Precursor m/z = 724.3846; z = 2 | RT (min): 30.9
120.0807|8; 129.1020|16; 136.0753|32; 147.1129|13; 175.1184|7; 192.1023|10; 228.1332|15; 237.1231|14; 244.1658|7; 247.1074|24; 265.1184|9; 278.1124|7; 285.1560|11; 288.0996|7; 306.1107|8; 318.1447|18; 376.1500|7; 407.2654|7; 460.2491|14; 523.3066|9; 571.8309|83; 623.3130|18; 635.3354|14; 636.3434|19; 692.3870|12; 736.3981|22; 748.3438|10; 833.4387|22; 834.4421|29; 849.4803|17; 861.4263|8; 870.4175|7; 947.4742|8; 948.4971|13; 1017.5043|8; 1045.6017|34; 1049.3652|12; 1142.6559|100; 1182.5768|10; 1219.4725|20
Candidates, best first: {"ASM(+15.99)PPVILYGQQK": "high"}
Modified residues: oxidation on M3; Calculated monoisotopic mass: 1446.7541 Da; Bond coverage: 7 of 12; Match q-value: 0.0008; Observed mass: 1446.755 Da; Order taken from the database: A1-M3, P5-V6, G10-Q12
Fragment assignments: [(147.1129, "y1"), (460.2491, "y4"), (623.3130, "y5"), (736.3981, "y6"), (849.4803, "y7"), (1045.6017, "y9"), (523.3066, "y9^2+"), (1142.6559, "y10"), (571.8309, "y10^2+"), (306.1107, "b3"), (129.1020, "y1-H2O"), (288.0996, "b3-H2O"), (692.3870, "parent-CH4SO^2+"), (407.2654, "int PPVI"), (136.0753, "imm(Y)")]

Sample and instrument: The peptides result from digestion with trypsin. Fragmentation: HCD.